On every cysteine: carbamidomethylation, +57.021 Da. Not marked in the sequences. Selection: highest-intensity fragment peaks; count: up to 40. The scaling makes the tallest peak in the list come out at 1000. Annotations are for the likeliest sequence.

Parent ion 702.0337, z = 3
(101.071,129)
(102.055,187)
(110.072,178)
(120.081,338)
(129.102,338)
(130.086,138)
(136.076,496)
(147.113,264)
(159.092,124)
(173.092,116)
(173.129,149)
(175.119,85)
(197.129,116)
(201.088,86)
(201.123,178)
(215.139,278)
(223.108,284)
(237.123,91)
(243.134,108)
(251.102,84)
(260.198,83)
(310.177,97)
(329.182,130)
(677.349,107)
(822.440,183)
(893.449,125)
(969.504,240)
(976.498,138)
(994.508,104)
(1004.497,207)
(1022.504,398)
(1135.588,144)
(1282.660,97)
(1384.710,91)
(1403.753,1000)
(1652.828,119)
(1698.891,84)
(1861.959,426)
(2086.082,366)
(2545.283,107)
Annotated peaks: {"147.113": "y1+", "310.177": "y2+", "822.440": "y8+", "969.504": "y9+", "1698.891": "y15+", "1861.959": "y16+", "243.134": "b2+", "1022.504": "b8+", "1135.588": "b9+", "1282.660": "b10+", "677.349": "b11++", "1652.828": "b14+", "129.102": "y1-H2O+", "130.086": "y1-NH3+", "1004.497": "b8-H2O+", "102.055": "a1+", "215.139": "a2+", "994.508": "a8+", "110.072": "imm(H)", "120.081": "imm(F)", "136.076": "imm(Y)"}
First choice: ELYERPPHLFALADAAYK (98%)
Chemical formula: C99H146N24O27; Monoisotopic mass: 2103.0789 Da; Precursor error: +0.2 ppm; Bonds covered: 9 of 17; Precursor neutral mass: 2103.079 Da; Residues the ladder does not order: E1-L2, E4-H8, L12-D14

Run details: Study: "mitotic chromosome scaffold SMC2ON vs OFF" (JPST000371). Taxonomy: Gallus gallus. The sample: material: mitotic chromosome scaffold; silac mix: SMC2 on versus SMC2 off. Peptides were produced with trypsin as the protease. For these measurements the instrument was LTQ Orbitrap Velos.